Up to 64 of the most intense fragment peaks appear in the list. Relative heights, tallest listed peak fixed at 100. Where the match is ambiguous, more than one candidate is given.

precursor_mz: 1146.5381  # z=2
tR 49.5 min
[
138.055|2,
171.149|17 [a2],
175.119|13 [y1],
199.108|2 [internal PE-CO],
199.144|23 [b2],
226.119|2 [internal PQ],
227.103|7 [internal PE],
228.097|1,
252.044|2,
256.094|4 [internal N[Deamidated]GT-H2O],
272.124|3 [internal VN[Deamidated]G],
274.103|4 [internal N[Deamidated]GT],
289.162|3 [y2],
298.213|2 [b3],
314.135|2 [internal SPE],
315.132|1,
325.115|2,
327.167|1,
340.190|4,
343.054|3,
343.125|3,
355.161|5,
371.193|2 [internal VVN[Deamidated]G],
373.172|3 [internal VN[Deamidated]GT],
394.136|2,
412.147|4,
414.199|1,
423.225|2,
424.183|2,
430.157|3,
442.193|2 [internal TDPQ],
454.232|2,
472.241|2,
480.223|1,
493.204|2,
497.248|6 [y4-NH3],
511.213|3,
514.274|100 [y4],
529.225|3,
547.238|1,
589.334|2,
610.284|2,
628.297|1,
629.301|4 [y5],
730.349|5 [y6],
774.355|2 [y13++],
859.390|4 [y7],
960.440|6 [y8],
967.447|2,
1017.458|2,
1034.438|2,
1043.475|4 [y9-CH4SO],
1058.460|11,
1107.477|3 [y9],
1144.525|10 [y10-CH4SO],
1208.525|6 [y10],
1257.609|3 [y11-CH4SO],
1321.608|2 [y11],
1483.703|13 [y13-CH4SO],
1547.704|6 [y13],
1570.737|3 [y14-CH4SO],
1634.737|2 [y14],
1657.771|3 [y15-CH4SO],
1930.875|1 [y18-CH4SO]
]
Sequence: VVVN[Deamidated]GTSSPEITM[Oxidation]TETDPQNR 0.95
Modified residues: deamidation on N4 and oxidation on M13
Intensity explained: 78%
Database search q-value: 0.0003
From protein: Uncharacterized protein (TDE_2708, Q73J68)
Measured neutral mass: 2291.062 Da
Order not shown by the fragments: N4-S7, P9-E10, P18-Q19

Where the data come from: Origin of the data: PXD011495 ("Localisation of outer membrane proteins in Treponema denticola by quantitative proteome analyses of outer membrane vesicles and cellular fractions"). The sample is from Treponema denticola ATCC 35405. Recorded for this sample: strain: ATCC 35405. Enzymatic digestion was performed using trypsin. Acquisition: HCD on Q Exactive.